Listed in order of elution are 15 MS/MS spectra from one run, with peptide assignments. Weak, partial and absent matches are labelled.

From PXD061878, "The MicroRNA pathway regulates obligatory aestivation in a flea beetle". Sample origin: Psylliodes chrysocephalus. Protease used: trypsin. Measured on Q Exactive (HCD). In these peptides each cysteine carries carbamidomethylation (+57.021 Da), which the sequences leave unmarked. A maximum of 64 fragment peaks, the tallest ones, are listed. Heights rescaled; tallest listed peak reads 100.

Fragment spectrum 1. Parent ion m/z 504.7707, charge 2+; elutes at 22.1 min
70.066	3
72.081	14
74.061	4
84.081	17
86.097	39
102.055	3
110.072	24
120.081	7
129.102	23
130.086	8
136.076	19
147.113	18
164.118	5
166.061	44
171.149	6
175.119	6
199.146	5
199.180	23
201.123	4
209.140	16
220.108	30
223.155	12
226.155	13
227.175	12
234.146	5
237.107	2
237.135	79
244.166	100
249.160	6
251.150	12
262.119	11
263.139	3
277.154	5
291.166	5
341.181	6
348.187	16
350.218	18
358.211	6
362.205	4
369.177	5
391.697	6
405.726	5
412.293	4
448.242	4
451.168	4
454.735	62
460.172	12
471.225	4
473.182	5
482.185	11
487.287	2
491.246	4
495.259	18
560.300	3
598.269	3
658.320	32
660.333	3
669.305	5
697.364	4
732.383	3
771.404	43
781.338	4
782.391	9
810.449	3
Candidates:
#1 VHIYFGGSK at M+1 [very strong, 99%]
Peak annotations: [(147.113, "y1"), (234.146, "y2"), (291.166, "y3"), (348.187, "y4"), (495.259, "y5"), (658.320, "y6"), (771.404, "y7"), (454.735, "y8++"), (237.135, "b2"), (350.218, "b3"), (129.102, "y1-H2O"), (130.086, "y1-NH3"), (209.140, "a2"), (223.155, "internal HI-CO"), (249.160, "internal IY-CO"), (251.150, "internal HI"), (262.119, "internal FGG"), (277.154, "internal IY"), (72.081, "Imm-V"), (84.081, "Imm-K-NH3"), (86.097, "Imm-L/I"), (110.072, "Imm-H"), (120.081, "Imm-F"), (136.076, "Imm-Y")]

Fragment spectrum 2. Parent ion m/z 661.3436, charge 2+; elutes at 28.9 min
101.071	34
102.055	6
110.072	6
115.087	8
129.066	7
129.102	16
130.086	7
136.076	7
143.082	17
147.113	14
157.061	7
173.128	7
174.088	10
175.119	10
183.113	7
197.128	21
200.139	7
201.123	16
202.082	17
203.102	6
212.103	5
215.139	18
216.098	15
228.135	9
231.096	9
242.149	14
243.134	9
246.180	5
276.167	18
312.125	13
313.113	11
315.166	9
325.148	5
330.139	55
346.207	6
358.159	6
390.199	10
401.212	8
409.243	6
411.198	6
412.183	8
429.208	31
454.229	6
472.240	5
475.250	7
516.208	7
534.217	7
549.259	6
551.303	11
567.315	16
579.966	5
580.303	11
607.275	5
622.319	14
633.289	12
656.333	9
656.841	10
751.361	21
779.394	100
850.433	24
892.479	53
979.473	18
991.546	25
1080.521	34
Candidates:
#1 NSQVLPDGTYVK at M+1 [very strong, 99%]
Peak annotations: [(147.113, "y1"), (246.180, "y2"), (409.243, "y3"), (567.315, "y5"), (779.394, "y7"), (390.199, "y7++"), (892.479, "y8"), (991.546, "y9"), (202.082, "b2"), (330.139, "b3"), (429.208, "b4"), (129.102, "y1-H2O"), (130.086, "y1-NH3"), (551.303, "y10-H2O++"), (312.125, "b3-H2O"), (313.113, "b3-NH3"), (411.198, "b4-H2O"), (412.183, "b4-NH3"), (622.319, "b6-NH3"), (174.088, "a2"), (401.212, "a4"), (200.139, "internal QV-CO"), (216.098, "internal SQ"), (228.135, "internal QV"), (315.166, "internal SQV"), (534.217, "internal PDGTY"), (633.289, "internal PDGTYV"), (101.071, "Imm-Q"), (136.076, "Imm-Y")]

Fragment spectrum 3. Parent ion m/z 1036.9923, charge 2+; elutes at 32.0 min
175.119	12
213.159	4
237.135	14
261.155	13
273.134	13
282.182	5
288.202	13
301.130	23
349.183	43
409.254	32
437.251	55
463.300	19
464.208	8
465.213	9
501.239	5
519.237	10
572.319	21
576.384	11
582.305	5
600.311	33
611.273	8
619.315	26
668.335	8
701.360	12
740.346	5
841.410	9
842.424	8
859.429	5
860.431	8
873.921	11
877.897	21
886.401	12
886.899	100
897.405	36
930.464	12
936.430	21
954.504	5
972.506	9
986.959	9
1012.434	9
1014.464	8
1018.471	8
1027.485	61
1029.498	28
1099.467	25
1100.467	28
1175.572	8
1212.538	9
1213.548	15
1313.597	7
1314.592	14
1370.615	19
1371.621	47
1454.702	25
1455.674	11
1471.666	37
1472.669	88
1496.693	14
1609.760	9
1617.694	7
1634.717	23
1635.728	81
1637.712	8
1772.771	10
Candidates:
#1 VTVHYTGTLSDGTQFDSSR at M+2 [very strong, 99%]
Peak annotations: [(175.119, "y1"), (349.183, "y3"), (464.208, "y4"), (611.273, "y5"), (897.405, "y8"), (1012.434, "y9"), (1099.467, "y10"), (1212.538, "y11"), (1313.597, "y12"), (1370.615, "y13"), (1471.666, "y14"), (1634.717, "y15"), (886.401, "y16++"), (437.251, "b4"), (600.311, "b5"), (701.360, "b6"), (859.429, "b8"), (972.506, "b9"), (1617.694, "y15-NH3"), (877.897, "y16-NH3++"), (282.182, "b3-H2O"), (582.305, "b5-H2O"), (841.410, "b8-H2O"), (954.504, "b9-H2O"), (409.254, "a4"), (572.319, "a5"), (1027.485, "precursor-NH3++"), (860.431, "b8 13C"), (886.899, "y16++ 13C"), (1100.467, "y10 13C"), (1213.548, "y11 13C"), (1314.592, "y12 13C"), (1371.621, "y13 13C"), (1472.669, "y14 13C"), (1635.728, "y15 13C")]

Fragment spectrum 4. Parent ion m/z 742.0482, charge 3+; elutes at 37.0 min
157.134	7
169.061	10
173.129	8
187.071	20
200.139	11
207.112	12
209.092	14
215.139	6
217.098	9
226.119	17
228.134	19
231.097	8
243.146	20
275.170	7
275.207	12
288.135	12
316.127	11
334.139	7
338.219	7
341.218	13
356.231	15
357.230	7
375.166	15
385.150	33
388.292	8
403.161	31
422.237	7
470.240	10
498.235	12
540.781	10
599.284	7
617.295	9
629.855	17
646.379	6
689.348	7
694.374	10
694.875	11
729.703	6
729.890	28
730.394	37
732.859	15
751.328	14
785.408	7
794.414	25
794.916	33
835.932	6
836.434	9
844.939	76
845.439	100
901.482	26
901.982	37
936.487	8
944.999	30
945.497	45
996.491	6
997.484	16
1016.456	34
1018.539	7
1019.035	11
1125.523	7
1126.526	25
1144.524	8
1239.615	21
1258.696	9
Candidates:
#1 EGFSLTEAEGGKEQLEELKK at M+2 [very strong, 99%]
Peak annotations: [(275.207, "y2"), (388.292, "y3"), (646.379, "y5"), (1258.696, "y11"), (629.855, "y11++"), (694.374, "y12++"), (729.890, "y13++"), (794.414, "y14++"), (844.939, "y15++"), (901.482, "y16++"), (944.999, "y17++"), (1018.539, "y18++"), (187.071, "b2"), (334.139, "b3"), (785.408, "y14-H2O++"), (835.932, "y15-H2O++"), (836.434, "y15-NH3++"), (936.487, "y17-NH3++"), (169.061, "b2-H2O"), (316.127, "b3-H2O"), (403.161, "b4-H2O"), (617.295, "b6-H2O"), (243.146, "internal GGK"), (694.875, "y12++ 13C"), (730.394, "y13++ 13C"), (794.916, "y14++ 13C"), (845.439, "y15++ 13C"), (901.982, "y16++ 13C"), (945.497, "y17++ 13C"), (1019.035, "y18++ 13C")]

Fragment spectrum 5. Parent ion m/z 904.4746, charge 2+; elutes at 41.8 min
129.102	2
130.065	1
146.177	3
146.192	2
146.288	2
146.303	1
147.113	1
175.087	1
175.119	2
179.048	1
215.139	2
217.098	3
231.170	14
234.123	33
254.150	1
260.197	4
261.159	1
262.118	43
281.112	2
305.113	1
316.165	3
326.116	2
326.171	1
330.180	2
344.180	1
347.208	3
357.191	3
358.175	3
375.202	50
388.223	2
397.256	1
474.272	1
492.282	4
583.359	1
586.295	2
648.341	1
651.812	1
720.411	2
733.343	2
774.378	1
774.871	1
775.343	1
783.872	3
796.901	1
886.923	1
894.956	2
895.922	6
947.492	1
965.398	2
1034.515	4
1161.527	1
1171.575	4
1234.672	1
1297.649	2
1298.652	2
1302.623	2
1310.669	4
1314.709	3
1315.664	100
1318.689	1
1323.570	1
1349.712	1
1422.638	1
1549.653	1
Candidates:
#1 ITDQDWDLVHSVHLK at M+2 [weak, 45%]
Peak annotations: [(147.113, "y1"), (260.197, "y2"), (397.256, "y3"), (583.359, "y5"), (720.411, "y6"), (215.139, "b2"), (129.102, "y1-H2O"), (894.956, "precursor-NH3++")]

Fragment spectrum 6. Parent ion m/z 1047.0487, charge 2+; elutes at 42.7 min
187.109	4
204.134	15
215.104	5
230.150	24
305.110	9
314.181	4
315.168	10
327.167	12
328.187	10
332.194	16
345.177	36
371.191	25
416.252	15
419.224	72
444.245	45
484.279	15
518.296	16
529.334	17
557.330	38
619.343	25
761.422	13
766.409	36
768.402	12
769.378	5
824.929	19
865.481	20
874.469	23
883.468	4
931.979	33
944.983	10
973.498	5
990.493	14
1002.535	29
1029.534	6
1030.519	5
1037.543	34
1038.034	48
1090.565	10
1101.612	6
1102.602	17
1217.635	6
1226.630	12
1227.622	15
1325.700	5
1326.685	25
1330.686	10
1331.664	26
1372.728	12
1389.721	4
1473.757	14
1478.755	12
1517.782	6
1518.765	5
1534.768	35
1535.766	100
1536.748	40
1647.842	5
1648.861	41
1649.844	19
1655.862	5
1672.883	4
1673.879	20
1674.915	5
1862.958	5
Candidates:
#1 TKDVIGFN[Deamidated]DVHVFTVSQGK at M+1 [weak, 60%]
#2 TKDVIGFNDVHVFTVSQGK at M+2 [very weak, 25%]
Peak annotations, taking the likeliest candidate: [(204.134, "y2"), (332.194, "y3"), (419.224, "y4"), (518.296, "y5"), (619.343, "y6"), (766.409, "y7"), (865.481, "y8"), (1002.535, "y9"), (1101.612, "y10"), (1331.664, "y12"), (1478.755, "y13"), (1535.766, "y14"), (1648.861, "y15"), (824.929, "y15++"), (874.469, "y16++"), (1862.958, "y17"), (931.979, "y17++"), (230.150, "b2"), (345.177, "b3"), (444.245, "b4"), (557.330, "b5"), (761.422, "b7"), (1090.565, "b10"), (1227.622, "b11"), (1326.685, "b12"), (1473.757, "b13"), (1673.879, "b15"), (944.983, "b17++"), (973.498, "b18++"), (187.109, "y2-NH3"), (315.168, "y3-NH3"), (327.167, "b3-H2O"), (1655.862, "b15-H2O"), (416.252, "a4"), (529.334, "a5"), (1037.543, "precursor-H2O++"), (1038.034, "precursor-NH3++"), (215.104, "internal DV"), (328.187, "internal DVI")]

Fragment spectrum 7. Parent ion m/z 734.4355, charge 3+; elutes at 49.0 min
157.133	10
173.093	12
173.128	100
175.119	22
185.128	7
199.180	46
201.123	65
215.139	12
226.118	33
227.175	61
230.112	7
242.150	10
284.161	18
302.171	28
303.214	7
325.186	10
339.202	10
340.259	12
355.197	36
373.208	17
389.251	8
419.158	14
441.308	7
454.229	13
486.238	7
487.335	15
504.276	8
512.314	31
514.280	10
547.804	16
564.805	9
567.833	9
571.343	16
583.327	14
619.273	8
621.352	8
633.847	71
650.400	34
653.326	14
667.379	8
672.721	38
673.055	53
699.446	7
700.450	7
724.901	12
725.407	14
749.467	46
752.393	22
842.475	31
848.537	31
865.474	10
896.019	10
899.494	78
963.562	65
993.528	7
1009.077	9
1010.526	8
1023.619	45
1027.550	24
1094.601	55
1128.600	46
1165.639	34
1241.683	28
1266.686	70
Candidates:
#1 IAPQLDQAVIQPQVKPVLDK at M+1 [weak, 60%]
Peak annotations: [(571.343, "y5"), (699.446, "y6"), (1023.619, "y9"), (512.314, "y9++"), (896.019, "y16++"), (672.721, "y18+++"), (185.128, "b2"), (567.833, "y10-NH3++"), (157.133, "a2"), (673.055, "y18+++ 13C"), (700.450, "y6 13C")]

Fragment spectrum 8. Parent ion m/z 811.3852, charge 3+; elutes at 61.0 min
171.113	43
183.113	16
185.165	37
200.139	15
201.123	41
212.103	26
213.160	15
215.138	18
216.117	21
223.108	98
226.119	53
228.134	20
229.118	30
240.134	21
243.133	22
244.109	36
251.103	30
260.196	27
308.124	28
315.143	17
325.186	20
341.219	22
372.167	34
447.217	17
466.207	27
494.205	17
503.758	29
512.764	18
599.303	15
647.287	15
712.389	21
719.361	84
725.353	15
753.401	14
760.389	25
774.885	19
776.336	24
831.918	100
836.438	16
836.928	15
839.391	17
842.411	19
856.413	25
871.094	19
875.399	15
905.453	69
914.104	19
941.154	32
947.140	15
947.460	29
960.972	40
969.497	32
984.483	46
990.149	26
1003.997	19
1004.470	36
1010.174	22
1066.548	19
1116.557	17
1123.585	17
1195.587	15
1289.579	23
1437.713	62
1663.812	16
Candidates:
#1 SYGWQFPQPENISHNWEALK at M+1 [strong, 85%]
Peak annotations: [(260.196, "y2"), (984.483, "y8"), (1437.713, "y12"), (719.361, "y12++"), (831.918, "y14++"), (905.453, "y15++"), (251.103, "b2"), (308.124, "b3"), (494.205, "b4"), (774.885, "y13-NH3++"), (960.972, "y16-NH3++"), (223.108, "a2"), (466.207, "a4"), (372.167, "internal GWQ")]

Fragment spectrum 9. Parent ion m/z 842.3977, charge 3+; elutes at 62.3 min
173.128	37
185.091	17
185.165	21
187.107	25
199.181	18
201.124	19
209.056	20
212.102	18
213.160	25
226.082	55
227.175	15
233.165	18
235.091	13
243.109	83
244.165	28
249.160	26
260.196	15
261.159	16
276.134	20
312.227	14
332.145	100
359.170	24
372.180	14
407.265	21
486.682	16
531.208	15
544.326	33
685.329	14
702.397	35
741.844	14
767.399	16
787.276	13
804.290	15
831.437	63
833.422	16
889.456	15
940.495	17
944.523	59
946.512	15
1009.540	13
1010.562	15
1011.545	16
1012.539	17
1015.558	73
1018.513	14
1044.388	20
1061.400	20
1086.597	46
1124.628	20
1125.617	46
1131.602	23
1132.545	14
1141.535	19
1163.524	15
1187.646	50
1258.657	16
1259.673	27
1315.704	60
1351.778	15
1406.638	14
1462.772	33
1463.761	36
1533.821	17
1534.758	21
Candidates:
#1 NQGGCEGTWAFGATAAIESAHFIK at M+2 [very strong, 99%]
Peak annotations: [(260.196, "y2"), (407.265, "y3"), (544.326, "y4"), (702.397, "y6"), (831.437, "y7"), (944.523, "y8"), (1015.558, "y9"), (1086.597, "y10"), (1187.646, "y11"), (1315.704, "y13"), (1462.772, "y14"), (1533.821, "y15"), (767.399, "y15++"), (243.109, "b2"), (804.290, "b8"), (1061.400, "b10"), (226.082, "b2-NH3"), (787.276, "b8-NH3"), (1044.388, "b10-NH3"), (233.165, "internal FI-CO"), (261.159, "internal FI"), (276.134, "internal AFG"), (359.170, "internal TWA")]

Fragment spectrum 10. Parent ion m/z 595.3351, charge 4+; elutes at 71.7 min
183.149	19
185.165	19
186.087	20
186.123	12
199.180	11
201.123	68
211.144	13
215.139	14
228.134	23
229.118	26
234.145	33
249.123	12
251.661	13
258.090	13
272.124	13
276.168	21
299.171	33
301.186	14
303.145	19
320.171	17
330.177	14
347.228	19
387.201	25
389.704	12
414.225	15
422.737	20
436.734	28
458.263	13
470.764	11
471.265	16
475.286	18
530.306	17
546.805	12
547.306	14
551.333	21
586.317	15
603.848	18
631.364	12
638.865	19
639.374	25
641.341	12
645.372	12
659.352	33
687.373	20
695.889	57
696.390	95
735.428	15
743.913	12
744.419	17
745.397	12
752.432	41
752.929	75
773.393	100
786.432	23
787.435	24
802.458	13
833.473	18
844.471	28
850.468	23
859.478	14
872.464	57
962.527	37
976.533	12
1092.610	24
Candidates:
#1 YRPLENVLNAINKDFIQLSK at M+3 [strong, 95%]
Peak annotations: [(234.145, "y2"), (347.228, "y3"), (475.286, "y4"), (850.468, "y7"), (1092.610, "y9"), (546.805, "y9++"), (638.865, "y11++"), (695.889, "y12++"), (752.432, "y13++"), (320.171, "b2"), (530.306, "b4"), (659.352, "b5"), (330.177, "b5++"), (773.393, "b6"), (387.201, "b6++"), (872.464, "b7"), (436.734, "b7++"), (458.263, "y4-NH3"), (687.373, "y12-NH3++"), (743.913, "y13-NH3++"), (303.145, "b2-NH3"), (641.341, "b5-H2O"), (745.397, "a6"), (844.471, "a7"), (183.149, "internal PL-CO"), (186.087, "internal NA"), (201.123, "internal LS"), (211.144, "internal PL"), (228.134, "internal LN"), (299.171, "internal LNA"), (547.306, "y9++ 13C"), (696.390, "y12++ 13C"), (744.419, "y13-NH3++ 13C"), (752.929, "y13++ 13C")]

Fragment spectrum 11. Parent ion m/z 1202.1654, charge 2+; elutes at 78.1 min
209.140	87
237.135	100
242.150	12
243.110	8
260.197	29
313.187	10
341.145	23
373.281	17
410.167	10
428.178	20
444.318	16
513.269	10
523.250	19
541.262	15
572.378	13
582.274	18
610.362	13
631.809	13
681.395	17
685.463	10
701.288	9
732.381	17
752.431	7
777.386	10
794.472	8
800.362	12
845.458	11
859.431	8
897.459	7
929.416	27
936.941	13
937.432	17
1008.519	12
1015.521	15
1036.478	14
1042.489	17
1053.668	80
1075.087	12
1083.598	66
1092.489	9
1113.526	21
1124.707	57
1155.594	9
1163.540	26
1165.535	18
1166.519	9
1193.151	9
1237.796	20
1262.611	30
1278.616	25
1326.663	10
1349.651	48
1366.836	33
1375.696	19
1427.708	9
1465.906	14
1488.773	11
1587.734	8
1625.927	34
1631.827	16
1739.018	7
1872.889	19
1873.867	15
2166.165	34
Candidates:
#1 HVPENSICVEIAPTGLLQAILK at M+1 [very strong, 99%]
Peak annotations: [(260.197, "y2"), (373.281, "y3"), (444.318, "y4"), (572.378, "y5"), (685.463, "y6"), (1053.668, "y10"), (1124.707, "y11"), (1237.796, "y12"), (1366.836, "y13"), (1465.906, "y14"), (1625.927, "y15"), (1739.018, "y16"), (2166.165, "y20"), (1083.598, "y20++"), (237.135, "b2"), (777.386, "b7"), (937.432, "b8"), (1036.478, "b9"), (1165.535, "b10"), (1278.616, "b11"), (1349.651, "b12"), (859.431, "b16++"), (1015.521, "b19++"), (1075.087, "y20-NH3++"), (1587.734, "b15-NH3"), (209.140, "a2"), (1193.151, "precursor-NH3++"), (242.150, "internal LQ"), (313.187, "internal LQA"), (341.145, "internal PEN"), (428.178, "internal PENS"), (541.262, "internal PENSI")]

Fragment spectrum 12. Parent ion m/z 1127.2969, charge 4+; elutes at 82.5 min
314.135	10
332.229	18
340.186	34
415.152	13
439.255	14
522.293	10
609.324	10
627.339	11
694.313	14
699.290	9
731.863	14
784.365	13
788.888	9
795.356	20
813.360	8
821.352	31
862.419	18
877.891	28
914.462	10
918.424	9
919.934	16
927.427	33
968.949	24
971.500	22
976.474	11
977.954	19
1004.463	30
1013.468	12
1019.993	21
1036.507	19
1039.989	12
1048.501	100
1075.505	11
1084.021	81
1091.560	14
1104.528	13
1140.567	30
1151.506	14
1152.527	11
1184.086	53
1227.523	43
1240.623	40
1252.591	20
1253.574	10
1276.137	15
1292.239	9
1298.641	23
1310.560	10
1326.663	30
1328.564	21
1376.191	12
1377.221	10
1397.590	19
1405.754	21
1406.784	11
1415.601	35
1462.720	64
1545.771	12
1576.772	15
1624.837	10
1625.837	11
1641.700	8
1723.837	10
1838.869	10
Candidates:
#1 NDANPATHCFVTSPELVTALSIAGSLDFNPLTDQLTSCDGKK at M+1 [strong, 90%]
Peak annotations: [(332.229, "y3"), (694.313, "y6"), (795.356, "y7"), (1036.507, "y9"), (1252.591, "y11"), (1462.720, "y13"), (731.863, "y13++"), (1576.772, "y14"), (788.888, "y14++"), (1723.837, "y15"), (862.419, "y15++"), (1838.869, "y16"), (919.934, "y16++"), (976.474, "y17++"), (1019.993, "y18++"), (1048.501, "y19++"), (1084.021, "y20++"), (1140.567, "y21++"), (1184.086, "y22++"), (1240.623, "y23++"), (1276.137, "y24++"), (1326.663, "y25++"), (1376.191, "y26++"), (1545.771, "y29++"), (415.152, "b4"), (821.352, "b8"), (1227.523, "b11"), (1328.564, "b12"), (1415.601, "b13"), (1641.700, "b15"), (877.891, "b16++"), (927.427, "b17++"), (977.954, "b18++"), (1013.468, "b19++"), (1039.989, "y19-NH3++"), (1075.505, "y20-NH3++"), (1310.560, "b12-H2O"), (1397.590, "b13-H2O"), (699.290, "b13-H2O++"), (918.424, "b17-H2O++"), (968.949, "b18-H2O++"), (1004.463, "b19-H2O++"), (1104.528, "b21-H2O++"), (314.135, "internal SPE"), (340.186, "internal PEL"), (439.255, "internal PELV")]

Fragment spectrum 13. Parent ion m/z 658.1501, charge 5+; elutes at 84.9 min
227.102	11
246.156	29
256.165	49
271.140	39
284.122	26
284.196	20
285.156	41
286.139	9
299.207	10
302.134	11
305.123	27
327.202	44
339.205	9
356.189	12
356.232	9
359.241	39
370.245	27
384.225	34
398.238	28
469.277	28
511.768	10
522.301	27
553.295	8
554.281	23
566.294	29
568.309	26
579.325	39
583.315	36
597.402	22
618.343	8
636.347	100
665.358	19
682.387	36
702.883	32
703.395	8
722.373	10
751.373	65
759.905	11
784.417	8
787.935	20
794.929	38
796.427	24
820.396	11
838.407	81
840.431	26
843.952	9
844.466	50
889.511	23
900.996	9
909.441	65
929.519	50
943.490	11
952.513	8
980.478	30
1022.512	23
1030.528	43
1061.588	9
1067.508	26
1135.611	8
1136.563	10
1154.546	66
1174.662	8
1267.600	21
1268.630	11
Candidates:
#1 AALAAANVNPEIVDSVVIGNVISSAASDGGYLAR at M+2 [strong, 95%]
Peak annotations: [(246.156, "y2"), (359.241, "y3"), (522.301, "y4"), (579.325, "y5"), (636.347, "y6"), (751.373, "y7"), (838.407, "y8"), (909.441, "y9"), (980.478, "y10"), (1067.508, "y11"), (1154.546, "y12"), (256.165, "b3"), (327.202, "b4"), (398.238, "b5"), (469.277, "b6"), (583.315, "b7"), (682.387, "b8"), (796.427, "b9"), (1022.512, "b11"), (1135.611, "b12"), (820.396, "y8-H2O"), (566.294, "b7-NH3"), (665.358, "b8-NH3"), (299.207, "a4"), (370.245, "a5"), (227.102, "internal PE"), (271.140, "internal GNV"), (284.122, "internal VDS-H2O"), (285.156, "internal ANV"), (302.134, "internal VDS"), (384.225, "internal VIGN"), (554.281, "internal PEIVD")]

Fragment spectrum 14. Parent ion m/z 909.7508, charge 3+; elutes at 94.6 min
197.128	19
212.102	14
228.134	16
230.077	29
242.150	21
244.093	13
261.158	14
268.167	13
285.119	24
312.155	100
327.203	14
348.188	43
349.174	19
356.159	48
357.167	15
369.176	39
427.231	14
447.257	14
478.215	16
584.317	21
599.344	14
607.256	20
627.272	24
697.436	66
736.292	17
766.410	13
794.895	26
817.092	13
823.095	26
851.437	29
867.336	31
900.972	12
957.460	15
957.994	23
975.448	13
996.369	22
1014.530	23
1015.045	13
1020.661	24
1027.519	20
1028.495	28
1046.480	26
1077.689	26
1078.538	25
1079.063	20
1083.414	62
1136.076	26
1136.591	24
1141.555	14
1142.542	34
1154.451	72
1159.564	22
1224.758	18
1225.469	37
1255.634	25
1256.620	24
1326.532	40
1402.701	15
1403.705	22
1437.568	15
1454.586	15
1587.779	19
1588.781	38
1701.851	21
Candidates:
#1 GGDMSLETALALLQTAASEMEEESDK at M+1 [very strong, 99%]
Peak annotations: [(349.174, "y3"), (478.215, "y4"), (607.256, "y5"), (736.292, "y6"), (867.336, "y7"), (996.369, "y8"), (1083.414, "y9"), (1154.451, "y10"), (1225.469, "y11"), (1326.532, "y12"), (1454.586, "y13"), (230.077, "b3"), (975.448, "b10"), (1046.480, "b11"), (1159.564, "b12"), (1437.568, "y13-NH3"), (1141.555, "b12-H2O")]

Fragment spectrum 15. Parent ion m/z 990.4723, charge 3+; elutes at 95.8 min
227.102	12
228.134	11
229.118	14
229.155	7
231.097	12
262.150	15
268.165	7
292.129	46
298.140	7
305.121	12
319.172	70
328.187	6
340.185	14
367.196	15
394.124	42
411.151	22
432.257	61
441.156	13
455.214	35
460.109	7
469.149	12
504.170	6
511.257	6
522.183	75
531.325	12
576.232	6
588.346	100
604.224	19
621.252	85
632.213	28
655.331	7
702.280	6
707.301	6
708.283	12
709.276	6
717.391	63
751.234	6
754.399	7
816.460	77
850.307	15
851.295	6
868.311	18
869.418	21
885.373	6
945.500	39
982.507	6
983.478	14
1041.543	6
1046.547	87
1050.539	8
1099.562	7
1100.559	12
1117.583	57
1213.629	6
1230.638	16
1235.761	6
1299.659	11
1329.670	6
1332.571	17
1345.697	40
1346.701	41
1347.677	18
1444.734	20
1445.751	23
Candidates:
#1 DDYQVSCPELDSLVDLATEVEGVLGSR at M+3 [very strong, 99%]
Peak annotations: [(262.150, "y2"), (319.172, "y3"), (432.257, "y4"), (531.325, "y5"), (588.346, "y6"), (717.391, "y7"), (816.460, "y8"), (945.500, "y9"), (1046.547, "y10"), (1117.583, "y11"), (1345.697, "y13"), (394.124, "b3"), (522.183, "b4"), (621.252, "b5"), (708.283, "b6"), (868.311, "b7"), (1100.559, "y11-NH3"), (1041.543, "y20-NH3++"), (504.170, "b4-H2O"), (604.224, "b5-NH3"), (850.307, "b7-H2O"), (851.295, "b7-NH3"), (227.102, "internal PE"), (228.134, "internal QV"), (229.118, "internal LD"), (231.097, "internal TE"), (292.129, "internal YQ"), (328.187, "internal LVD"), (340.185, "internal PEL"), (455.214, "internal PELD"), (655.331, "internal PELDSL"), (1346.701, "y13 13C")]